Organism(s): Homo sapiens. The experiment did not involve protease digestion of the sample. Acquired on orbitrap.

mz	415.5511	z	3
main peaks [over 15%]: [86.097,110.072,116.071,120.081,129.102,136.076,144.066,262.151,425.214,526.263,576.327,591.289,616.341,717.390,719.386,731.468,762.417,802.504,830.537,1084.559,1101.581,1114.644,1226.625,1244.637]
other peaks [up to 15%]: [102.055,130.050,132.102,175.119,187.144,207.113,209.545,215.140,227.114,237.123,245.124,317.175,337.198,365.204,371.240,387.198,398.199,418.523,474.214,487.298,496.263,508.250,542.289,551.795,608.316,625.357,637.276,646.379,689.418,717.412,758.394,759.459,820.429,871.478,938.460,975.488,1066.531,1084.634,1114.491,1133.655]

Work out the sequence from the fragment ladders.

The neutral mass of the precursor (m/z 415.5511, 3+) is 1243.631 Da.

y series | from C-terminus | start H2O + H+ (19.018):
y1 175.119: +156.101 = R
y2 262.151: +87.032 = S
y3 425.214: +163.063 = Y
y4 526.263: +101.049 = T
y ion 1101.581: +575.318 = a gap of unknown composition
End of the y ladder to MH+: 143.06 = T with the terminal +42.01

b ions: N-terminus first, starting mass one proton (1.007):
b1 144.066: +143.059 = T with the terminal +42.01
b3 387.198: +243.132 = a gap, perhaps D + K, or R + S
b5 591.289: +204.091 = a gap, perhaps F + G
b6 719.386: +128.097 = K
b7 820.429: +101.043 = T
Delta mass, final b ion to full peptide (MH+ minus water): 406.20 = a gap of unknown composition

What the steps support is (+42.01)-T[243.132][204.091]KTYSR; they leave the rest open.

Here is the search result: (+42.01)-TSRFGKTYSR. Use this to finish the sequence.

SR accounts for the 243.132 gap (calc. 243.133).
FG accounts for the 204.091 gap (calc. 204.090).
Whole peptide: calculated 1243.631 Da, measured 1243.631.

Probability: 99%
Peak labels: a1 (116.071) | immonium F (120.081) | immonium Y (136.076) | b1 (144.066) | y1 (175.119) | y2-17 (245.124) | y2 (262.151) | b3 (387.198) | y3 (425.214) | y4-18 (508.250) | y4 (526.263) | y9-18^2 (542.289) | b5 (591.289) | b6 (719.386) | b7 (820.429) | y9-17 (1084.559) | y9 (1101.581) | precursor (1244.637)